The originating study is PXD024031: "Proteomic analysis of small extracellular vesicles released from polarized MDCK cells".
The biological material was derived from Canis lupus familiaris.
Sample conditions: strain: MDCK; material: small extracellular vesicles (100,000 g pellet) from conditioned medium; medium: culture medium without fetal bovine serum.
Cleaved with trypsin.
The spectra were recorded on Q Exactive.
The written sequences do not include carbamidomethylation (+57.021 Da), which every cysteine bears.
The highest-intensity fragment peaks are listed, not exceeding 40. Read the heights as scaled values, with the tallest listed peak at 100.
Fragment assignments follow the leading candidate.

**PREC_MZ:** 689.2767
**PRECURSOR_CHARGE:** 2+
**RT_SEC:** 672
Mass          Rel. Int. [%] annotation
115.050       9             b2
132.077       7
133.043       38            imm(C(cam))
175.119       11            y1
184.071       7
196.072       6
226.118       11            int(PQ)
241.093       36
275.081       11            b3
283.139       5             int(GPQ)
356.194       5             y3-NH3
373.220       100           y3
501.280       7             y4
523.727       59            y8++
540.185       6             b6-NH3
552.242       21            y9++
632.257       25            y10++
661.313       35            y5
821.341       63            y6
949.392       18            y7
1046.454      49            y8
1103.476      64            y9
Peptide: GGCGPQCCQPTR (0.99)
PTMs: only the fixed ones; Formula: C51H84N20O19S3; Monoisotopic mass: 1376.5384 Da; Mass error: +0.3 ppm; Explained intensity: 91%; Bond coverage: 9 of 11; Precursor neutral mass: 1376.539 Da; Order taken from the database: P10-T11